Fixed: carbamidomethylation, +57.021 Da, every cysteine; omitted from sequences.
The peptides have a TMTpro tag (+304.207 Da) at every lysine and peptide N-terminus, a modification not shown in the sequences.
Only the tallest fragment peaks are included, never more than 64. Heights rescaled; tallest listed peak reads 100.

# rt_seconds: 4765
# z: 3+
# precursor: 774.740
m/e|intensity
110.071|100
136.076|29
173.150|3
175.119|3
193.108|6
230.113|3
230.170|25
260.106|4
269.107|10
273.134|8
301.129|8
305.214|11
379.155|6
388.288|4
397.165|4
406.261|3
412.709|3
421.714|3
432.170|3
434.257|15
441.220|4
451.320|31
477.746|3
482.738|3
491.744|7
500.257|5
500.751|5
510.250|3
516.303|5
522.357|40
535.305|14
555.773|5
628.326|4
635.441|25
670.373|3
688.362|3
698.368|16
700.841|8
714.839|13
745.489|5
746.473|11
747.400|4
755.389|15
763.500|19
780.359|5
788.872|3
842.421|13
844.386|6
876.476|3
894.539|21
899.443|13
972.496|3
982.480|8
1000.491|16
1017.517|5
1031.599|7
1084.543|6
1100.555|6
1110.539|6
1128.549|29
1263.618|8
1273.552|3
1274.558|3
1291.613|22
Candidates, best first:
* ETYGSGTQYHMQLAK, probability 99%
Theoretical neutral mass: 2321.1971 Da; Intensity explained: 82%; Cleavages seen: 14 of 14; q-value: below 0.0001
Ion assignments: 110.071 [imm(H)] | 522.357 [y2] | 451.320 [y1] | 136.076 [imm(Y)] | 1128.549 [b8] | 635.441 [y3] | 1291.613 [b9] | 894.539 [y5] | 763.500 [y4] | 698.368 [b3] | 1000.491 [b7] | 434.257 [b1] | 755.389 [b4] | 535.305 [b2] | 714.839 [b10(2+)] | 899.443 [b6] | 842.421 [b5] | 305.214 [tag ion] | 746.473 [y4-NH3] | 269.107 [int. HM] | 982.480 [b7-H2O] | 1263.618 [a9] | 301.129 [int. YH] | 273.134 [int. YH-CO] | 1031.599 [y6] | 1110.539 [b8-H2O] | 1100.555 [a8] | 844.386 [b12(2+)] | 780.359 [b11(2+)] | 516.303 [y6(2+)] | 745.489 [y4-H2O] | 397.165 [int. HMQ] | 260.106 [int. MQ] | 670.373 [a3] | 406.261 [a1] | 972.496 [a7] | 432.170 [int. YHM] | 230.113 [int. TQ] | 510.250 [int. HMQL]

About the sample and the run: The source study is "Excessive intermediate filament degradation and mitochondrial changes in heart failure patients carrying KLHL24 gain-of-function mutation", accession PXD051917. The sample was obtained from Homo sapiens. Protease for the digest: trypsin. Mass spectrometer Orbitrap Exploris 480, fragmentation HCD.